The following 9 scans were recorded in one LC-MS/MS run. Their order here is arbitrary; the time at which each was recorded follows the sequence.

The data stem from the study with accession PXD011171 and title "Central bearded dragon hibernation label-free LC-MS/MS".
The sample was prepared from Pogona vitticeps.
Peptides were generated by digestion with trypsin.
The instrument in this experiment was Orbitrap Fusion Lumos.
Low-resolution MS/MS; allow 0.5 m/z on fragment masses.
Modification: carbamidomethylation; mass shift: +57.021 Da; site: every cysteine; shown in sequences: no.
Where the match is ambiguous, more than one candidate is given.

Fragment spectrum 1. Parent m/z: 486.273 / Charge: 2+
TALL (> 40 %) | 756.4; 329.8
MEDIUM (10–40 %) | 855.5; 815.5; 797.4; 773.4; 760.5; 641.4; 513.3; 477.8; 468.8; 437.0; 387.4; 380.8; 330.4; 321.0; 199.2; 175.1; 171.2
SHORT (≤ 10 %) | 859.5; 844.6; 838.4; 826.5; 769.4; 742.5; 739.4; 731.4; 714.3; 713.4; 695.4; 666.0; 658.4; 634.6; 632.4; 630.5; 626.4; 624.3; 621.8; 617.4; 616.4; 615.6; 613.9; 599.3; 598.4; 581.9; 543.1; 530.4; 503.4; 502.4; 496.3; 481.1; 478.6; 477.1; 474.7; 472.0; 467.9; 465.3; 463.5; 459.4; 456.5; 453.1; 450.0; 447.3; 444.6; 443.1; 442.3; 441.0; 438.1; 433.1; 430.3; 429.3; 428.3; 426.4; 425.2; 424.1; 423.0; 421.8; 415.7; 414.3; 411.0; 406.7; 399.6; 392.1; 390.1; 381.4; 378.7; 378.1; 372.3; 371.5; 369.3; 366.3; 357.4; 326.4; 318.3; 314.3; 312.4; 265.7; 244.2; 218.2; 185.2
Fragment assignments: 175.1 y1 +R; 459.4 y3 +QR; 530.4 y4 +A; 658.4 y5 +Q; 329.8 y5²⁺; 773.4 y6 +D; 387.4 y6²⁺; 437.0 y7²⁺ +V; 199.2 b2 +VV; 442.3 b4 +DQ; 513.3 b5 +A; 641.4 b6 +Q; 797.4 b7 +R; 756.4 y6-NH3; 855.5 y7-NH3; 624.3 b6-NH3; 171.2 a2; 414.3 a4; 769.4 a7
Leading candidate: VVDQAQRR, very strong, 99%
Elution time: 25.3 minutes

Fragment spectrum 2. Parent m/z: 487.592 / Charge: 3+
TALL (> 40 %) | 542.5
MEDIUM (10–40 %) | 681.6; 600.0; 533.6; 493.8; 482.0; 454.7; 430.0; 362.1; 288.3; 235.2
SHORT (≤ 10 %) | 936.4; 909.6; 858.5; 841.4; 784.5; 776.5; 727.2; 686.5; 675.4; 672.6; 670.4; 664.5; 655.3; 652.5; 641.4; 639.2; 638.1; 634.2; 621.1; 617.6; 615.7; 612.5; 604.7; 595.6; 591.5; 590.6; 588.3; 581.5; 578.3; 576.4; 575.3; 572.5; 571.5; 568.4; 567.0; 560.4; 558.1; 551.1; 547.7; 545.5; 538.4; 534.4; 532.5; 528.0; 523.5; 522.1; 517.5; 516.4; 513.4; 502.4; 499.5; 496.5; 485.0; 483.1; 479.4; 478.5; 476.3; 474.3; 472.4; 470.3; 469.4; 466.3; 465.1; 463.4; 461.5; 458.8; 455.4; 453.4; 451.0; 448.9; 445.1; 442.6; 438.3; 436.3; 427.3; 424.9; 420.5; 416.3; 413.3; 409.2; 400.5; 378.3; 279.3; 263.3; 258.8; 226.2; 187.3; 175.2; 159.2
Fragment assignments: 175.2 y1 +R; 858.5 y8; 430.0 y8²⁺; 493.8 y9²⁺ +K; 542.5 y10²⁺ +P; 362.1 y10³⁺; 600.0 y11²⁺ +D; 681.6 y12²⁺ +Y; 454.7 y12³⁺; 263.3 b2 +VY; 378.3 b3 +D; 235.2 a2; 533.6 y10-H2O²⁺ or y10-NH3²⁺; 482.0 p-H2O³⁺
Leading candidate: VYDPKGGLDNARR, very strong, 99%
Elution time: 34.9 minutes

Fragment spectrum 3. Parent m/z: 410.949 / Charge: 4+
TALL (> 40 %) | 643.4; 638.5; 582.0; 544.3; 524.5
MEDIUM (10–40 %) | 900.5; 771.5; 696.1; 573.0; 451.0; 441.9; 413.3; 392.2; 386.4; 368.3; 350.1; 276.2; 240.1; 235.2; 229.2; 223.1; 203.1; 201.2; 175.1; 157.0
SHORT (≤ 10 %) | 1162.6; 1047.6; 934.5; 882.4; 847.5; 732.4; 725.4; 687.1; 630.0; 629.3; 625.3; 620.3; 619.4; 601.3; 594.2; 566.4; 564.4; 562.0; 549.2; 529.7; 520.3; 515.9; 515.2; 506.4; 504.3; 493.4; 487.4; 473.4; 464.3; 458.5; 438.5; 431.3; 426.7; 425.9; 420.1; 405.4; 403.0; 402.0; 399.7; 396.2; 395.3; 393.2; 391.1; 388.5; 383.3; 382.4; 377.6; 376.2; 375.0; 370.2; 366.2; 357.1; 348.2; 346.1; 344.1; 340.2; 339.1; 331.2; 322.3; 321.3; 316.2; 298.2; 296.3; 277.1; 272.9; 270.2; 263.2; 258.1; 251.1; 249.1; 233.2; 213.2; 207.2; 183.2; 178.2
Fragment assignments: 175.1 y1 +R; 276.2 y2 +T; 413.3 y3 +H; 544.3 y4 +M; 643.4 y5 +V; 771.5 y6 +K; 386.4 y6²⁺; 900.5 y7 +E; 451.0 y7²⁺; 1047.6 y8 +F; 524.5 y8²⁺; 350.1 y8³⁺; 1162.6 y9 +D; 582.0 y9²⁺; 638.5 y10²⁺ +L; 696.1 y11²⁺ +D; 251.1 b2 +YS; 366.2 b3 +D; 240.1 b4²⁺ +L; 594.2 b5 +D; 549.2 b9²⁺; 157.0 y1-H2O; 625.3 y5-H2O; 441.9 y7-H2O²⁺; 573.0 y9-H2O²⁺; 223.1 a2
Leading candidate: YSDLDFEKVMHTR, very strong, 99%
Elution time: 52.4 minutes

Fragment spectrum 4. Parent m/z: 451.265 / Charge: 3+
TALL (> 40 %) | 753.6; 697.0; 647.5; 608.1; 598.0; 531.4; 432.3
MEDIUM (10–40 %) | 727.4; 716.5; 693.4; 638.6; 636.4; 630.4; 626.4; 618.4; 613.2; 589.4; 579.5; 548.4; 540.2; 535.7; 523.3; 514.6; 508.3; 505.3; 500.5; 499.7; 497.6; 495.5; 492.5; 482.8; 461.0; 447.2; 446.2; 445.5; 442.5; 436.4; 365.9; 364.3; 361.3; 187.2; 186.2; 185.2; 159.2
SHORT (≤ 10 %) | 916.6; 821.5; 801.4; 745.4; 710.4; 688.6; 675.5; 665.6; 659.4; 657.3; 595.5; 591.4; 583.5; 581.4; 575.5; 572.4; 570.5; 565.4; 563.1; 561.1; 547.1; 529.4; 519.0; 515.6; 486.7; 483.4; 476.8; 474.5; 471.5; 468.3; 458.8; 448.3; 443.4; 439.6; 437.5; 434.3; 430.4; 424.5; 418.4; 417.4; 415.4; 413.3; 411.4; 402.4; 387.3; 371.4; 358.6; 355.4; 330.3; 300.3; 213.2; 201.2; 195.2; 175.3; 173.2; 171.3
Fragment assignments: 175.3 y1 +R; 361.3 y3 +VS; 432.3 y4 +A; 531.4 y5 +V; 659.4 y6 +K; 330.3 y6²⁺; 716.5 y7 +G; 916.6 y9 +SL; 458.8 y9²⁺; 579.5 y11²⁺ +LQ; 608.1 y12²⁺ +G; 195.2 b2 +HG; 523.3 b5 +LQS; 636.4 b6 +L; 693.4 b7 +G; 821.5 b8 +K; 411.4 b8²⁺; 461.0 b9²⁺ +V; 589.4 b12²⁺ +AVS; 505.3 b5-H2O; 415.4 y8²⁺ or y4-NH3; 445.5 p-H2O³⁺
Leading candidate: HGLQSLGKVAVSR, very strong, 99%
Elution time: 41.4 minutes

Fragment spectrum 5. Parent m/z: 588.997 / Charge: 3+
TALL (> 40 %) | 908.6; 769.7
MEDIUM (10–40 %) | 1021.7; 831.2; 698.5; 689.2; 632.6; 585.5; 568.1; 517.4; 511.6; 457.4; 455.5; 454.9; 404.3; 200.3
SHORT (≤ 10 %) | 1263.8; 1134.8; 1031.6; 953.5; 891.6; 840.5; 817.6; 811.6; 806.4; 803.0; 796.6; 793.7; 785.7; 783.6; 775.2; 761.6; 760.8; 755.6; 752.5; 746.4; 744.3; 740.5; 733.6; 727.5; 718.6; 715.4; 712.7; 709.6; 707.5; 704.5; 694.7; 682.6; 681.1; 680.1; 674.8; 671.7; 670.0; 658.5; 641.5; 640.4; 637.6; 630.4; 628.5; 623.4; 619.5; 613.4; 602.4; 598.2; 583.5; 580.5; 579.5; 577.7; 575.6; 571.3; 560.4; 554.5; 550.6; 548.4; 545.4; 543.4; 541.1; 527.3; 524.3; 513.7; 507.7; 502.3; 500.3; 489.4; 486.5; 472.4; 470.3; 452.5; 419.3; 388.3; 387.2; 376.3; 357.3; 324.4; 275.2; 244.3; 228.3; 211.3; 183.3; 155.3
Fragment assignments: 457.4 y4; 585.5 y5 +K; 698.5 y6 +I; 811.6 y7 +L; 908.6 y8 +P; 454.9 y8²⁺; 1021.7 y9 +L; 511.6 y9²⁺; 1134.8 y10 +L; 568.1 y10²⁺; 1263.8 y11 +E; 632.6 y11²⁺; 769.7 y13²⁺ +CN; 228.3 b2 +NI; 388.3 b3 +C; 502.3 b4 +N; 744.3 b6 +EL; 200.3 a2
Leading candidate: NICNELLPLIKPQGR, very strong, 99%
Elution time: 57.9 minutes

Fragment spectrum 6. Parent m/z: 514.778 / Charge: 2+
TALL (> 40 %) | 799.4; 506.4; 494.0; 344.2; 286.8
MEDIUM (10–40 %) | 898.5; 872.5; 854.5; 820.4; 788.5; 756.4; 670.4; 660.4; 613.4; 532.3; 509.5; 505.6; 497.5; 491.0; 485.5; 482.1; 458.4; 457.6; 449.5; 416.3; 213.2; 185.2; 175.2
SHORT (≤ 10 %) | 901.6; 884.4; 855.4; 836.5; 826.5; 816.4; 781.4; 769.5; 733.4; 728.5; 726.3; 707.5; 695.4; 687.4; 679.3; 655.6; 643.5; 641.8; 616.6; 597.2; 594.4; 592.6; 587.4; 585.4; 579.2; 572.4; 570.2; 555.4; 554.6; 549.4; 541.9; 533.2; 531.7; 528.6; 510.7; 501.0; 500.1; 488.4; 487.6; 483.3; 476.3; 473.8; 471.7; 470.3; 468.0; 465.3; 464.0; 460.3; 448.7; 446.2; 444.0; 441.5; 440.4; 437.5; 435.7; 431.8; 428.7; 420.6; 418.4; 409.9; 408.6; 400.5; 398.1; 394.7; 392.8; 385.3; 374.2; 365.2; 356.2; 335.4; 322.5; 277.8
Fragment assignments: 175.2 y1 +R; 416.3 y4 +PGS; 572.4 y5 +R; 286.8 y5²⁺; 687.4 y6 +D; 344.2 y6²⁺; 816.4 y7 +E; 458.4 y8²⁺ +V; 213.2 b2 +LV; 613.4 b5 +EDR; 854.5 b8 +PGS; 670.4 y6-NH3; 799.4 y7-NH3; 898.5 y8-NH3; 836.5 b8-H2O; 185.2 a2; 505.6 p-H2O²⁺; 855.4 b8 13C
Leading candidate: LVEDRPGSR, very strong, 99%
Elution time: 29.6 minutes

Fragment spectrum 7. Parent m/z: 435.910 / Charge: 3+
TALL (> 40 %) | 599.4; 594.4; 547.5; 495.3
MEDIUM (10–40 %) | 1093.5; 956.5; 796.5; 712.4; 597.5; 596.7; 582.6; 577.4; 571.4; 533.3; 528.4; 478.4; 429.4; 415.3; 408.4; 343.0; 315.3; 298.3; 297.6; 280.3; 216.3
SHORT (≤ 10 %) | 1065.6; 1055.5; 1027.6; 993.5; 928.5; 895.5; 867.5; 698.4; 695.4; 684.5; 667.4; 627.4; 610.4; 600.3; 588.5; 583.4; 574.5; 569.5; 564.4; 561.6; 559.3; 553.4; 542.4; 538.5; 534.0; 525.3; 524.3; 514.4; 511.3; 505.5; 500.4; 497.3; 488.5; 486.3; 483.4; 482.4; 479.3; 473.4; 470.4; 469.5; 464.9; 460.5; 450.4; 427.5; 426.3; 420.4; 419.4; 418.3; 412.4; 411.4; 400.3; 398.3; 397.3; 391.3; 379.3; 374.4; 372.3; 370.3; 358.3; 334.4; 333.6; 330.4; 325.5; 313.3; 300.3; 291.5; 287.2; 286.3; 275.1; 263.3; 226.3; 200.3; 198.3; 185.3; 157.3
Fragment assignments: 280.3 y2 +NF; 408.4 y3 +K; 495.3 y4 +S; 594.4 y5 +V; 993.5 y9; 497.3 y9²⁺; 596.7 y11²⁺ +AK; 185.3 b2 +LA; 313.3 b3 +K; 427.5 b4 +N; 542.4 b5 +D; 599.4 b6 +G; 300.3 b6²⁺; 712.4 b7 +I; 343.0 b10³⁺ +VSK; 391.3 y3-NH3; 478.4 y4-NH3; 577.4 y5-NH3; 524.3 b5-H2O; 600.3 b6 13C
Leading candidate: LAKNDGIVSKNF, very strong, 99%
Elution time: 42.4 minutes

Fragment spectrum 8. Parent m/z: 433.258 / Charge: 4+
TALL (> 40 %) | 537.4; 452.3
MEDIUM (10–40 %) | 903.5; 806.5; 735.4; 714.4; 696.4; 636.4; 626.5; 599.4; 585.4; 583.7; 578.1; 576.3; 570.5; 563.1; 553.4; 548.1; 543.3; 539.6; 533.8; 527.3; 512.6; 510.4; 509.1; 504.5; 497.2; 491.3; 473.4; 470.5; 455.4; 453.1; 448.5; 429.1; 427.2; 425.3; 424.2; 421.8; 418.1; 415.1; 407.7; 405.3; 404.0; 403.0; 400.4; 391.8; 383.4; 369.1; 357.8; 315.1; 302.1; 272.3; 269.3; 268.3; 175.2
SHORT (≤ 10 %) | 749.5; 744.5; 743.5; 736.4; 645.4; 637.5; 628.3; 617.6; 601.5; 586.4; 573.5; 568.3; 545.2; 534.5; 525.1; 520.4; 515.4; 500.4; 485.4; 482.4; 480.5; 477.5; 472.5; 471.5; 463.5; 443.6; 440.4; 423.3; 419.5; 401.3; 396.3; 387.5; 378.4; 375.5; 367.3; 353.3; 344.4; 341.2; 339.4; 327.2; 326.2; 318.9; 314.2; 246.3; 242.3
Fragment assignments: 175.2 y1 +R; 400.4 y3 +QP; 537.4 y4 +H; 636.4 y5 +V; 318.9 y5²⁺; 749.5 y6 +L; 806.5 y7 +G; 903.5 y8 +P; 452.3 y8²⁺; 509.1 y9²⁺ +L; 573.5 y10²⁺ +E; 497.2 y13³⁺ +TNK; 539.6 y14³⁺ +K; 242.3 b2 +LK; 585.4 b5 +TNK; 714.4 b6 +E; 357.8 b6²⁺; 548.1 b10²⁺; 520.4 y4-NH3; 326.2 b3-NH3; 696.4 b6-H2O; 401.3 y3 13C
Leading candidate: LKTNKELPGLVHQPR, very strong, 99%
Elution time: 40.9 minutes

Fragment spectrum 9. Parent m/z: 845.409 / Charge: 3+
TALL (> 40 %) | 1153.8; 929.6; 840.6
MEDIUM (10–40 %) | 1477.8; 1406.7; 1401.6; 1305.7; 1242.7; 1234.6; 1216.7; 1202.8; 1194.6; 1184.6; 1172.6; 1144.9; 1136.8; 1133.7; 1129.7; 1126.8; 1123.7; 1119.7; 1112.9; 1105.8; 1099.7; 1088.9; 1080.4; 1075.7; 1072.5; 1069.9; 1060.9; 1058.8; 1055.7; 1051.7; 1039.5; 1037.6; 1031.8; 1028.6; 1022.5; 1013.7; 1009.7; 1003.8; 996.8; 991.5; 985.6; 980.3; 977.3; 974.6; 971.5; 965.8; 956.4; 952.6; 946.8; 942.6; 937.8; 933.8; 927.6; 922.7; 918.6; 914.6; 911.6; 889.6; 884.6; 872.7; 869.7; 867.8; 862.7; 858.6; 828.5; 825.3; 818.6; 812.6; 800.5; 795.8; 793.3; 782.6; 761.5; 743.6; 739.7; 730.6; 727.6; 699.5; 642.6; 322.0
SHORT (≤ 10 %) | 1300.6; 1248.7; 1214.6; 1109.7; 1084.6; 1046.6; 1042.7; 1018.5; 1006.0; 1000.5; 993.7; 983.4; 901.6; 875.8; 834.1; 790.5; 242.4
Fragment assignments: 971.5 y8; 1072.5 y9 +T; 1300.6 y11 +VE; 1401.6 y12 +T; 1018.5 y19²⁺; 840.6 b8; 1133.7 b11 +PPV; 1234.6 b12 +T; 782.6 b15²⁺ +VET; 911.6 b17²⁺ +EE; 1216.7 b12-H2O
Leading candidate: RLNDNGGLPPVTVETEENHESNL, very strong, 99%
Elution time: 50.0 minutes